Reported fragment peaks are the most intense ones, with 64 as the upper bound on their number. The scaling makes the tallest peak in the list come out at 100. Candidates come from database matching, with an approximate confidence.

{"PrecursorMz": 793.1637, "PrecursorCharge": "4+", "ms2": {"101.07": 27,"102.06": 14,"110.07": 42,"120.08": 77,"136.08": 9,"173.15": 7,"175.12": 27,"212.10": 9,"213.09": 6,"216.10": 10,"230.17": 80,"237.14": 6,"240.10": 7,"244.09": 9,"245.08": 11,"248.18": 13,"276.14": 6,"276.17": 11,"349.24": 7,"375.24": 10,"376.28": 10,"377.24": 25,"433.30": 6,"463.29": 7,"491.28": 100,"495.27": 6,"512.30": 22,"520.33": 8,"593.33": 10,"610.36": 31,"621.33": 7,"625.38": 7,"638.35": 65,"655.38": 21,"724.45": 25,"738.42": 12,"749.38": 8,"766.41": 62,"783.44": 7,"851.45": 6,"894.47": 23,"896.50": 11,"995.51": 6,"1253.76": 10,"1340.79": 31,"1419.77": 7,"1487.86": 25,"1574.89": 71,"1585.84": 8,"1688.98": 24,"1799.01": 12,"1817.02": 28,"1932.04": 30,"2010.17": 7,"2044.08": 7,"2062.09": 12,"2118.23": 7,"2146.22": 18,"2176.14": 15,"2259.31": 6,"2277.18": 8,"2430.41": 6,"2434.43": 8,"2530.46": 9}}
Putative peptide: [TMT6plex]-FNFQQTNEDELSFSK[TMT6plex]GDVIHVTR
Reliability: 0.99
PTMs: a TMT 6/10/11-plex tag on the N-terminus and a TMT 6/10/11-plex tag on K15; Theoretical neutral mass: 3168.6246 Da; Precursor error: +0.4 ppm; Cleavages seen: 19 of 22; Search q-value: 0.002; From protein: Rho guanine nucleotide exchange factor 7 (ARHGEF7, Q14155); Protein positions: 193-215; Precursor neutral mass: 3168.626 Da; Order taken from the database: N7-E8, E10-L11, G16-D17
Peak annotations: imm Q = 101.07, imm E = 102.06, imm H = 110.07, imm F = 120.08, y1 = 175.12, internal TN = 216.10, whole tag = 230.17, internal HV = 237.14, internal NE = 244.09, internal ED = 245.08, internal FQ = 276.14, y2 = 276.17, a1 = 349.24, y3 = 375.24, b1 = 377.24, a2 = 463.29, b2 = 491.28, y4-NH3 = 495.27, y4 = 512.30, a3 = 610.36, b3-NH3 = 621.33, y5 = 625.38, b3 = 638.35, y6 = 724.45, a4 = 738.42, b4-NH3 = 749.38, b4 = 766.41, b5 = 894.47, y8 = 896.50, b6 = 995.51, y9 = 1253.76, y10 = 1340.79, y11 = 1487.86, y12 = 1574.89, y14-H2O = 1799.01, y14 = 1817.02, y15 = 1932.04

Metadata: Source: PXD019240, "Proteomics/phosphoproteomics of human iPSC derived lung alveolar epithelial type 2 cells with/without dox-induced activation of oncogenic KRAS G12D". The specimen is from Homo sapiens. Sample conditions: strain: iPSC line with NKX2-1 GFP and SFTPC tdTomato reporters; material: iPSC-derived alveolar epithelial type 2 cells; genotype: doxycycline-inducible KRAS G12D in AAVS1; extract: whole proteome; tmt mix: doxycycline vs vehicle. Digested with trypsin. MS/MS acquired on Q Exactive HF-X. Where isotope peaks gave a fragment's charge, it was converted to its singly charged m/z.